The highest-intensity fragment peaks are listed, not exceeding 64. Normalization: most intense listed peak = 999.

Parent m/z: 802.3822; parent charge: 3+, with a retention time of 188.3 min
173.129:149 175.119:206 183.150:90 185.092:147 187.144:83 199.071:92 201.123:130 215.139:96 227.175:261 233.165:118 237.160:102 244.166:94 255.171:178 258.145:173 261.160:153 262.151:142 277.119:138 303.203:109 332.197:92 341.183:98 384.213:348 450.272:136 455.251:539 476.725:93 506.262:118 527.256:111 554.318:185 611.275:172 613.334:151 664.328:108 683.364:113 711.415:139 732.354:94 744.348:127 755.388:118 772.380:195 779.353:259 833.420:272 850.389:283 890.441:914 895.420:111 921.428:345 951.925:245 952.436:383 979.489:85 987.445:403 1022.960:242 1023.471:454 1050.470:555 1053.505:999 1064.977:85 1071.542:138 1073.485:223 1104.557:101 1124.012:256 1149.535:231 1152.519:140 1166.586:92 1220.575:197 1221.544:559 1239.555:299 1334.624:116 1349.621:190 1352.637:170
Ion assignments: 173.129 (int SI-28); 201.123 (int SI); 258.145 (b2); 303.203 (y3); 450.272 (y4); 476.725 (b8(2+)); 506.262 (b4); 527.256 (y9(2+)); 611.275 (b11-18(2+)); 613.334 (y5); 732.354 (b6); 833.420 (y7); 890.441 (y8); 895.420 (b7); 952.436 (b8); 1023.471 (b9); 1053.505 (y9); 1152.519 (b10); 1166.586 (y10); 1221.544 (b11-18); 1239.555 (b11); 1334.624 (b12-18); 1352.637 (b12)
Potential peptides:
1) [Acetyl]-KSFTPEYGAESIYGGYYFGVK 45%

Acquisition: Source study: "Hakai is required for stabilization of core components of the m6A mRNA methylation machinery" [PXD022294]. The sample was sourced from Drosophila melanogaster. The sample: strain: S2R+; material: cells; genotype: control knockdown (lacZ dsRNA). Protease: trypsin. Fragmentation was carried out by HCD, with Q Exactive Plus as the instrument.